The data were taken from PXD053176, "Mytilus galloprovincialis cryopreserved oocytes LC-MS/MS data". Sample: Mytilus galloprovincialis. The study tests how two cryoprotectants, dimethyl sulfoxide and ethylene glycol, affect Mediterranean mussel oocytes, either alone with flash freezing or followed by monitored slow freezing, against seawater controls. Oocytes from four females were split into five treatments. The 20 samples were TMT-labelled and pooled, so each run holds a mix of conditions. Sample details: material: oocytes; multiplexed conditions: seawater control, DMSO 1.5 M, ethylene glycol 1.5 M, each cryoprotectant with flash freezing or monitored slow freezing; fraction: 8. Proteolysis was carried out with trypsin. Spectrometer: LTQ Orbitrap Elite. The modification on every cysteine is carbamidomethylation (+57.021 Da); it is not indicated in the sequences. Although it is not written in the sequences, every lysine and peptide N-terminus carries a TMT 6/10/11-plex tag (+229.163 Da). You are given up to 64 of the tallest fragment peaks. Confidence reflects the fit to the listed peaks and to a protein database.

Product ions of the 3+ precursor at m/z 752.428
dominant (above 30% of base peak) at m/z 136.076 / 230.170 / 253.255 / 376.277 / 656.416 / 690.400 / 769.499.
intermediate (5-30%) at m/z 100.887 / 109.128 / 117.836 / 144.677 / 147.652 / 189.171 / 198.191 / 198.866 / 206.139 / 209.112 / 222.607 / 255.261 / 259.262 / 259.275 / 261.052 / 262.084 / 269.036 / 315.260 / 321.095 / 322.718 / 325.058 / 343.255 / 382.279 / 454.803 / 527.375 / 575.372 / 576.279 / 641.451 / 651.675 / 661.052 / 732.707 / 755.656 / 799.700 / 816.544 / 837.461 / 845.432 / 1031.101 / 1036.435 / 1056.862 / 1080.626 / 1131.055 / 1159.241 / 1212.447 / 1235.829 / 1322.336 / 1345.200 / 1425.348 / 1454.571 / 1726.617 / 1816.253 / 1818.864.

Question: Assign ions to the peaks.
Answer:
m/z 376.277: y1 +K
m/z 575.372: y3 +QA
m/z 690.400: y4 +D
m/z 837.461: y5 +F
m/z 343.255: b1 +I
m/z 527.375: b3 +LA
m/z 656.416: b4 +E
m/z 769.499: b5 +L
m/z 315.260: a1
m/z 136.076: imm Y
m/z 230.170: intact tag

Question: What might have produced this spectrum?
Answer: ILAELISAYSQFDQAK
Assignment confidence: almost certain
Alternatives: none

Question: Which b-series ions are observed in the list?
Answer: b1, b3, b4 and b5.

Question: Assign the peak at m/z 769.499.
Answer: Assignment for m/z 769.499: b5, i.e. the first 5 residues (ILAEL), charge 1+.